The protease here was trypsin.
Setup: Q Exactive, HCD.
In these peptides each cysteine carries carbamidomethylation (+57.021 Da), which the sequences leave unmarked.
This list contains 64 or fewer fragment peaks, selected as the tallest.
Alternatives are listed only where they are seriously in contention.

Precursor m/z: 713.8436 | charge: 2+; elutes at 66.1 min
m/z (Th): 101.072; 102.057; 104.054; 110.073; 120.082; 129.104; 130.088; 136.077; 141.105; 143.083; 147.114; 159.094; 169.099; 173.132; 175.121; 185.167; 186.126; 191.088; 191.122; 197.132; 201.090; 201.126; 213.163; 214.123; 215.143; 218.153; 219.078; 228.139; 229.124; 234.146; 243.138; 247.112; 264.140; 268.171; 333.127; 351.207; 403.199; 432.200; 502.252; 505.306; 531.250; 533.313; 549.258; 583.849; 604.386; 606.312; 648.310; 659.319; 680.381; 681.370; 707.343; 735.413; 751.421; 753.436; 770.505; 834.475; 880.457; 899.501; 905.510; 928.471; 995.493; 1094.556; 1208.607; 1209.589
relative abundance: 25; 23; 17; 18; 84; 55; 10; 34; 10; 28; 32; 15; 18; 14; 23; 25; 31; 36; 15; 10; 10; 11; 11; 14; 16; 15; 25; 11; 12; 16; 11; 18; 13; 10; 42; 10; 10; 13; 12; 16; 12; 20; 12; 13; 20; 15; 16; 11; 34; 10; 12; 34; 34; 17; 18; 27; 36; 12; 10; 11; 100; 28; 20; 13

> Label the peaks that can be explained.
- y1, 175.121
- y5, 533.313
- y6, 680.381
- y7, 751.421
- y8, 880.457
- y9, 995.493
- y10, 1094.556
- y11, 1208.607
- b3, 333.127
- b4, 432.200
- a2, 191.088
- imm(E), 102.057
- imm(M), 104.054
- imm(F), 120.082

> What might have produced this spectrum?
SMNVDEAFSSLAR (prob. 0.99)